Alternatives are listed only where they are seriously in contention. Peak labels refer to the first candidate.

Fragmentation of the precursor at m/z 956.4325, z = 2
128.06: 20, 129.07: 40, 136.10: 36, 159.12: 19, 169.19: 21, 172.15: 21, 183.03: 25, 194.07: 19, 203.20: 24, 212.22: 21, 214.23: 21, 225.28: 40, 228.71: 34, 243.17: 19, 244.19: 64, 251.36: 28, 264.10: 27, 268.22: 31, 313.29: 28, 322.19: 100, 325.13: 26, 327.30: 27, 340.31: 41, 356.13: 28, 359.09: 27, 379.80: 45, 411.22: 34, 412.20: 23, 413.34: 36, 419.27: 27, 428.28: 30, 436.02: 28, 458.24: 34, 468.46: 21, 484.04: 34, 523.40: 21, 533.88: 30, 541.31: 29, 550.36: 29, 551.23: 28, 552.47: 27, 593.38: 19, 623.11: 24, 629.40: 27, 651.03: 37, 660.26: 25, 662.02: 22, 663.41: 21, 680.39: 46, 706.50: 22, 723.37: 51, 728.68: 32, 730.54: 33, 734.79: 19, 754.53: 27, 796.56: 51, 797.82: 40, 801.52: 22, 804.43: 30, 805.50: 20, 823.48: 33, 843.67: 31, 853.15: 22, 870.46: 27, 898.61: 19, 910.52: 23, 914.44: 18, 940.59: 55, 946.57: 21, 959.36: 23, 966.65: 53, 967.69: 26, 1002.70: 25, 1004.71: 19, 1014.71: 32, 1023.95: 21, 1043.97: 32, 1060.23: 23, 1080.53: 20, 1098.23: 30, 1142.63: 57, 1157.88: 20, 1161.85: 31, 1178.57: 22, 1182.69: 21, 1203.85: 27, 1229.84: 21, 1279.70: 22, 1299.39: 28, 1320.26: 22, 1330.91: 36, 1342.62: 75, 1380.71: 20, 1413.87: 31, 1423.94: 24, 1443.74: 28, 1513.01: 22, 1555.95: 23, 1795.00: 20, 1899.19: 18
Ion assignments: 322.19 [y2], 680.39 [y5], 940.59 [y7], 1142.63 [y9], 1342.62 [y11], 1555.95 [y13], 243.17 [b2], 356.13 [b3], 419.27 [y3-H2O], 225.28 [b2-H2O], 541.31 [a5]
Peptide: QNLNVSLSDEMNEDFR at M+1
Confidence in the match: 80%

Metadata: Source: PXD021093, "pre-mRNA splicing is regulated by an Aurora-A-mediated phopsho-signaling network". The sample analysed here came from Homo sapiens. The sample: strain: U2OS; material: whole cell extract; treatment: paclitaxel (mitotic arrest); dose: 1 µg/ml; time: 18 h; extract: anti-GFP affinity purification, on-bead digest. The enzyme used for digestion was trypsin. Recorded on Orbitrap Fusion. The fragment scans are low resolution (about ±0.5 m/z).